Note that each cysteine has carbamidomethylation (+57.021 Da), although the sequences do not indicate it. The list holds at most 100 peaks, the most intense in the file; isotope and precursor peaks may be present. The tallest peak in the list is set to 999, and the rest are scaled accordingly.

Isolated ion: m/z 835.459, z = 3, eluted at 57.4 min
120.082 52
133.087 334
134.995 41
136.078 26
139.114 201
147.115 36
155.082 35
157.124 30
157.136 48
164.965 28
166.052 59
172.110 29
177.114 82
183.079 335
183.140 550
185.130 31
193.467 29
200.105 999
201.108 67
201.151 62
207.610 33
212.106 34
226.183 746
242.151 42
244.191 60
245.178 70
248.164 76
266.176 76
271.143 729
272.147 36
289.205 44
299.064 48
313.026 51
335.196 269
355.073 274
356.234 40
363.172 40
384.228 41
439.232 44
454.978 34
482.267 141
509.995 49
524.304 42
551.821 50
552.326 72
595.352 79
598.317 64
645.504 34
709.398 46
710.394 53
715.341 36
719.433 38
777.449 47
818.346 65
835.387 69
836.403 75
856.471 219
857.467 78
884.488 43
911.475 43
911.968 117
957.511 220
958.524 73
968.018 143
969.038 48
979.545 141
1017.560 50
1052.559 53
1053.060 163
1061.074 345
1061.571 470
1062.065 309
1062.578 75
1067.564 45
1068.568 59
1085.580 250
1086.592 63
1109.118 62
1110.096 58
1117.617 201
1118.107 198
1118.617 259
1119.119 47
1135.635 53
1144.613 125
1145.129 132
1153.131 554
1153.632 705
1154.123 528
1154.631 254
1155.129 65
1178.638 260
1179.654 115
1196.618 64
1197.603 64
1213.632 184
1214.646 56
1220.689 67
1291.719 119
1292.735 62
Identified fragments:
147.115,y1 +K
248.164,y2 +T
335.196,y3 +S
482.267,y4 +F
595.352,y5 +L
709.398,y6 +N
856.471,y7 +F
957.511,y8 +T
1085.580,y9 +Q
1213.632,y10 +Q
1067.564,y9-H2O
1196.618,y10-NH3
598.317,y10-H2O^2
120.082,Imm-F
857.467,y7 iso1
1068.568,y9-H2O iso1
1086.592,y9 iso1
1214.646,y10 iso1
Assignment: KAEAISVLHEVIQQTFNLFSTK at M+1
Confidence in the match: 50%
Next best: KAEAISVLHEVIQ[Deamidated]QTFNLFSTK - 40%
Taxon: Homo sapiens; Neutral mass: 2503.355 Da (M+1 peak)

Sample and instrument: Origin (species): Homo sapiens. The fragments were produced by HCD.